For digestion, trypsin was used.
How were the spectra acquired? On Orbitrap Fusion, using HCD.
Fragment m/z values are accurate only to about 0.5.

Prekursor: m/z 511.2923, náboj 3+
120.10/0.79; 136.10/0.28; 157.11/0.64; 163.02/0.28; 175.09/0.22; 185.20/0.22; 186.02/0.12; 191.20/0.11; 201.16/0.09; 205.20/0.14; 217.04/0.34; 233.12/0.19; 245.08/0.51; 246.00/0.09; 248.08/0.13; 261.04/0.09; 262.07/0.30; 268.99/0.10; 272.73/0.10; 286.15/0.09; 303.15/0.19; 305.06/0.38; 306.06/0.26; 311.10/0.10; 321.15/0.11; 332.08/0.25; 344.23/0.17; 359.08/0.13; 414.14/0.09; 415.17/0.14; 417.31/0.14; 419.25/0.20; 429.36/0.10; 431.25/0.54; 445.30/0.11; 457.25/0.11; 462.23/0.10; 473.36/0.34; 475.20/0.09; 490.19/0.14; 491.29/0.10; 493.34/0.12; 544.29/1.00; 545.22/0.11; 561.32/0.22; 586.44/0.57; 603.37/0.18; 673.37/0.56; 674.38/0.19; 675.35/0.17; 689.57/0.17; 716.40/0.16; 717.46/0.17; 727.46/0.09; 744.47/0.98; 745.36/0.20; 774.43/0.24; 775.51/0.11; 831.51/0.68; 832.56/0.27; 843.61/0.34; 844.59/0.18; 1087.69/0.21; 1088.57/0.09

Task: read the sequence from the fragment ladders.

The 3+ precursor at m/z 511.2923 corresponds to a neutral mass of 1530.855 Da.

y ladder as read from the C-terminus, with water plus a proton (19.018) as the base:
y1 175.09: +156.07 = R
y2 303.15: +128.06 = K/Q
y3 431.25: +128.10 = K/Q
y4 544.29: +113.04 = L/I
y5 673.37: +129.08 = E
y6 744.47: +71.10 = A
y7 843.61: +99.14 = V
y9 1087.69: +244.08 = a gap that could be D + E, or F + P, or L/I + M, or M(+15.99) + P
Final y -> MH+: 444.17 = an unresolved gap

b-ion series, N-terminus onward, starting at 1.007 (a proton):
b2 185.20: +184.19 = a gap that could be A + L/I, or P + S
b3 332.08: +146.88 = F
b4 445.30: +113.22 = L/I
b6 689.57: +244.27 = a gap that could be D + E, or F + P, or L/I + M, or M(+15.99) + P

The steps fix <184.19>FL<244.27>VAEL(K/Q)(K/Q)R, where a mass stands for residues that they leave open. Each L may be isoleucine.

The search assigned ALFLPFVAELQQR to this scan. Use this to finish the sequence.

AL accounts for the 184.19 gap (calc. 184.121).
PF accounts for the 244.27 gap (calc. 244.121).
Whole peptide: calculated 1530.856 Da, measured 1530.855.

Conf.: secure
Peak identities: y4 at 544.29, y6 at 744.47, Imm-F at 120.10, a2 or y1-H2O at 157.11, y5 at 673.37, y3 at 431.25, y7 at 843.61, b3 at 332.08, b2 at 185.20, y1 at 175.09, y9 at 1087.69, y6 isotope at 745.36, y2 at 303.15, y7 isotope at 844.59, b6 at 689.57, a4 at 417.31, y4 isotope at 545.22, b4 at 445.30, y4^2 at 272.73, y2-NH3 at 286.15, y9 isotope at 1088.57